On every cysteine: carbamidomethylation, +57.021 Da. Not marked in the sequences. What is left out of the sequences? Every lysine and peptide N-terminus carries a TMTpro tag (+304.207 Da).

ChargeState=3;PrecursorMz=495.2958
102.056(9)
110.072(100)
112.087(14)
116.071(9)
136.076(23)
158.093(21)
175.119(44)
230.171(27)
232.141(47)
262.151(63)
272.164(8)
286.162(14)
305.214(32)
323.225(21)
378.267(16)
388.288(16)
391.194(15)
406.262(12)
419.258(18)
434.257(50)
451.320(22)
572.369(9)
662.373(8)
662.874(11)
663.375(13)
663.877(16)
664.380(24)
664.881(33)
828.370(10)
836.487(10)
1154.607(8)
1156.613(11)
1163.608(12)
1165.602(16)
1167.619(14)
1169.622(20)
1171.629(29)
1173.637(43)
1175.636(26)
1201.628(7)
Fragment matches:
* 102.056 = immonium E
* 112.087 = immonium R-NH3
* 158.093 = y1-NH3
* 175.119 = y1
* 262.151 = y2
* 305.214 = tag ion
* 391.194 = y3
* 419.258 = b1
Rank 1: NLKEESR (prob. 0.95)
Modifications: only the fixed ones
Calculated monoisotopic mass: 1482.8651 Da
Precursor error: +0.3 ppm
Intensity explained: 24%
Bonds covered: 4 of 6
Order not fixed by the main ion series: L2-E4

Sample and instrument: Sample species: Arabidopsis thaliana. Digested with trypsin. Acquired on Q Exactive HF with HCD.